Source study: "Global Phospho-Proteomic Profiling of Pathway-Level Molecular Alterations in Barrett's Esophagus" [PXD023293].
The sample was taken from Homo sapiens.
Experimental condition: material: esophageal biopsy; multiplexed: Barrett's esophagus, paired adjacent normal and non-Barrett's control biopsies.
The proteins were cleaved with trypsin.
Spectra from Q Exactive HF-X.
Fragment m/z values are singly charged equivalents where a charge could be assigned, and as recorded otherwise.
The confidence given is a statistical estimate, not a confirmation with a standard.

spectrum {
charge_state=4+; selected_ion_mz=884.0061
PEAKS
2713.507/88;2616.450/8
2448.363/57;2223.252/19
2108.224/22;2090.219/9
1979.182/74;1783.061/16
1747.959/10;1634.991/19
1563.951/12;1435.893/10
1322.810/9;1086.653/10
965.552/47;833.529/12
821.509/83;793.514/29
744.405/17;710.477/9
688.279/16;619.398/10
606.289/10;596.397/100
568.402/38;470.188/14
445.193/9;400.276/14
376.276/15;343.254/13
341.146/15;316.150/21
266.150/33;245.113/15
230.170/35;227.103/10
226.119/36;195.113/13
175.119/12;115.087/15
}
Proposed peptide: [TMT6plex]-LGPVPQPPAPQDEPVFAQLK[TMT6plex]PVLGAANPAR (90%)
Mods: a TMT 6/10/11-plex tag on the N-terminus and a TMT 6/10/11-plex tag on K20; Monoisotopic mass: 3531.9972 Da; Precursor error: -0.5 ppm; Matched intensity: 50%; Cleavages seen: 11 of 29; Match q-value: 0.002; Organism: Homo sapiens; Precursor neutral mass: 3531.995 Da
Matched peaks: {"y1": 175.119, "whole tag": 230.170, "PPA internal": 266.150, "PQD internal": 341.146, "b1": 343.254, "b2": 400.276, "PQDE internal": 470.188, "a4": 568.402, "b4": 596.397, "PPAPQD internal": 606.289, "a6": 793.514, "b6": 821.509, "y10": 965.552, "b9": 1086.653, "y11": 1322.810, "y12": 1435.893, "y13": 1563.951, "y14": 1634.991}